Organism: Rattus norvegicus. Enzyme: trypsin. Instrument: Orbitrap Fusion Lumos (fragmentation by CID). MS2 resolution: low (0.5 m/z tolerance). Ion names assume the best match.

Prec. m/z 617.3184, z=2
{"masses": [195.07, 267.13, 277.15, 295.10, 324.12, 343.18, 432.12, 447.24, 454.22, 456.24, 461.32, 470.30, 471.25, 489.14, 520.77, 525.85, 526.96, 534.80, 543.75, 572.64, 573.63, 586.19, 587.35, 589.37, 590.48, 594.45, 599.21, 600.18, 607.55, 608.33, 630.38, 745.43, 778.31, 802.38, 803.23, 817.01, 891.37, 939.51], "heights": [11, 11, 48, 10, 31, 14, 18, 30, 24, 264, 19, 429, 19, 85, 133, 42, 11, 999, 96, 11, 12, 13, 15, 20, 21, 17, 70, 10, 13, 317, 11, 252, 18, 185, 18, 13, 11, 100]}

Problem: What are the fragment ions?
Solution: 277.15 y2-18, 295.10 y2, 432.12 y3, 456.24 b2, 470.30 b7^2+, 489.14 y4, 525.85 b8-18^2+, 534.80 b8^2+, 608.33 prec-18^2+, 630.38 b4, 745.43 b5, 802.38 b6, 803.23 b6 iso1, 939.51 b7

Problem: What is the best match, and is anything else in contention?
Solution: (tmt)-LISSDGHEF
Reliability: very strong